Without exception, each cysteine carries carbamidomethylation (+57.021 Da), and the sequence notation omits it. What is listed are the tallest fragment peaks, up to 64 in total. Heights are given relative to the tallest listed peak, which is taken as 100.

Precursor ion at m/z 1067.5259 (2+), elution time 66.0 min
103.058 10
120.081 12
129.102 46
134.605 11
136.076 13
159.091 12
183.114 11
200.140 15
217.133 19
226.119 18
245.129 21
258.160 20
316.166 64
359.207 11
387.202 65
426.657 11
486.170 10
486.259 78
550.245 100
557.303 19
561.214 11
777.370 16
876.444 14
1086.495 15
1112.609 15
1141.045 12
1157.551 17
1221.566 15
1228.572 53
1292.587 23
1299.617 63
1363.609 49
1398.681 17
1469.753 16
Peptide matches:
* WVPFAAVAAANCVNIPM[Oxidation]MR (45%)
* WVPFAAVAAANCVNIPMM[Oxidation]R (45%)
Localization is not certain.
Source protein: Sideroflexin-2 (SFXN2, Q96NB2) | Position in protein: 178-196 | Observed mass: 2133.037 Da
Matched peaks for the leading candidate: 550.245 -> y4, 387.202 -> int PFAA, 316.166 -> int PFA, 1299.617 -> y12-CH4SO, 1363.609 -> y12, 1292.587 -> y11, 258.160 -> a2, 557.303 -> int PFAAVA, 1157.551 -> y10-CH4SO, 777.370 -> y6, 1221.566 -> y10, 876.444 -> y7, 120.081 -> immonium F, 159.091 -> immonium W

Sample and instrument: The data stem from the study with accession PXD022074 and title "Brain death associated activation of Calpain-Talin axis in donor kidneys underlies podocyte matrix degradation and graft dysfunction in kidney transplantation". The sample was sourced from Homo sapiens. Sample conditions: run type: fraction series; material: kidney cortex biopsy, pooled; fraction: gel slice 16. The peptides come from proteins digested with trypsin. Source instrument: Q Exactive HF.